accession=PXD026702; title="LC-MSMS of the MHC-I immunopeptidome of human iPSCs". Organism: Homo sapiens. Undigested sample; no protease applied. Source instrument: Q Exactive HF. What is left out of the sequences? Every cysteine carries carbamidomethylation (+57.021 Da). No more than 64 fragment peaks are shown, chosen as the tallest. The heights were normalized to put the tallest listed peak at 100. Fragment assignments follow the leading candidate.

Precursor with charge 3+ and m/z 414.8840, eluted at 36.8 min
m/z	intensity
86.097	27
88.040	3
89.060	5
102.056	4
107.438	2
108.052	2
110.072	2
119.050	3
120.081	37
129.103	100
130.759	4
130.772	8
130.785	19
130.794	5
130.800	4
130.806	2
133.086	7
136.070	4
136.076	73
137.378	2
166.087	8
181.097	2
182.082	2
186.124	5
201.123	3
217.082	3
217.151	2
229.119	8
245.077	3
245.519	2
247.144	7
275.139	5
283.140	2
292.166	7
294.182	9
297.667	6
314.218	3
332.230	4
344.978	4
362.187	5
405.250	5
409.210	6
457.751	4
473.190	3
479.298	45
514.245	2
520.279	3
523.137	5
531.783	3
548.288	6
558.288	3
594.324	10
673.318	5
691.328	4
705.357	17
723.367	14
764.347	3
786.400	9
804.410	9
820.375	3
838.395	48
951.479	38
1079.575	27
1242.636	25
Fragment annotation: 86.097 -> imm. L/I, 88.040 -> imm. D, 102.056 -> imm. E, 120.081 -> imm. F, 136.076 -> imm. Y, 166.087 -> y(1), 186.124 -> int(GK), 201.123 -> int(ID-CO), 217.082 -> int(DE-CO), 229.119 -> int(ID), 245.077 -> int(DE), 275.139 -> b(2)-NH3, 292.166 -> b(2), 294.182 -> y(2), 297.667 -> y(5) 2+, 314.218 -> int(GKK), 362.187 -> y(6) 2+, 405.250 -> b(3), 409.210 -> precursor-NH3 3+, 473.190 -> int(IDED), 479.298 -> y(4), 520.279 -> b(4), 531.783 -> y(9)-NH3 2+, 594.324 -> y(5), 705.357 -> y(6)-H2O, 723.367 -> y(6), 764.347 -> b(6), 838.395 -> y(7), 951.479 -> y(8), 1079.575 -> y(9), 1242.636 -> precursor
Ranked matches:
* YKIDEDGKKF, 99%
Formula: C57H87N13O18
Calculated mass: 1241.6292 Da
Mass error: +0.8 ppm
Share of listed intensity explained: 65%
Cleavages seen: 8 of 9
Source protein: Eukaryotic translation initiation factor 3 subunit G (EIF3G, O75821)
Species: Homo sapiens
Precursor neutral mass: 1241.630 Da
Order taken from the database: G7-K8